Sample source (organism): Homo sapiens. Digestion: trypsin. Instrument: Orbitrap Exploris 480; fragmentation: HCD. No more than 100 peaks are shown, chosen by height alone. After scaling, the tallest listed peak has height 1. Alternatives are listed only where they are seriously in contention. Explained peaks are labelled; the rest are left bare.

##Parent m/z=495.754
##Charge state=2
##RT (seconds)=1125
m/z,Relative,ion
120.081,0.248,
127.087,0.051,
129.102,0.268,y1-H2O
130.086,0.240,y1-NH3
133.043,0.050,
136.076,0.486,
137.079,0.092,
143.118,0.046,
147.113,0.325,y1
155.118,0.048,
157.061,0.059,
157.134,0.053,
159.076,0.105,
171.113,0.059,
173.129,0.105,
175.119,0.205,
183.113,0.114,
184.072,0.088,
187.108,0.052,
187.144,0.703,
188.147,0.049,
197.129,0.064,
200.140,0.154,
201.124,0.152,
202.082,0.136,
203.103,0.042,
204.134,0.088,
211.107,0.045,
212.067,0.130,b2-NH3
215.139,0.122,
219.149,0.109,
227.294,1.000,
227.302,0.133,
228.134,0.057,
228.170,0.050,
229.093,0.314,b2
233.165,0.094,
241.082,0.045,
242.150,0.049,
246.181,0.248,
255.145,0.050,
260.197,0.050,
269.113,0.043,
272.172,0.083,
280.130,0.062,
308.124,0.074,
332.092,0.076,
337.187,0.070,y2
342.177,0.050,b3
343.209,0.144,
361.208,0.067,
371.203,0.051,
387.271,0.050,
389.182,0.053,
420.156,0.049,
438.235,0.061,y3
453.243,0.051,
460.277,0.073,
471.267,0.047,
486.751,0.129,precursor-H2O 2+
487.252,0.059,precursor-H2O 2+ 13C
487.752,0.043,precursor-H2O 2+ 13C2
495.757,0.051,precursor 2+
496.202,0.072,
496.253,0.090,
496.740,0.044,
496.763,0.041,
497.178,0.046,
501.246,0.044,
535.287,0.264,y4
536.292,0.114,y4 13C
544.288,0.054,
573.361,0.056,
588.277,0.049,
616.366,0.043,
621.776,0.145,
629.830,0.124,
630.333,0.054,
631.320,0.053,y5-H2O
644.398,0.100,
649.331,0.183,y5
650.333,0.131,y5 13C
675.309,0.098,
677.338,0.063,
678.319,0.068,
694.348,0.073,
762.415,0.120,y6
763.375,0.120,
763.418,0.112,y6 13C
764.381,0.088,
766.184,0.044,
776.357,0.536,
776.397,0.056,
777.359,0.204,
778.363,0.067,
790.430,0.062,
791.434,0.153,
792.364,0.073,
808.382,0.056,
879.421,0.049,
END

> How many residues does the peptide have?
Residue count: 8.

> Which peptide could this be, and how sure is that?
NNLNPTW(+3.99)K - strong, 90%

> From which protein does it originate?
Copine-1 (CPNE1, Q99829), residues 183 to 190.

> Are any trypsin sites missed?
None present.

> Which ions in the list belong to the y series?
y1, y2, y3, y4, y5 and y6.

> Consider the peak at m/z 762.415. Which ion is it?
Assignment for m/z 762.415: y6, i.e. the last 6 residues (LNPTWK), charge 1+.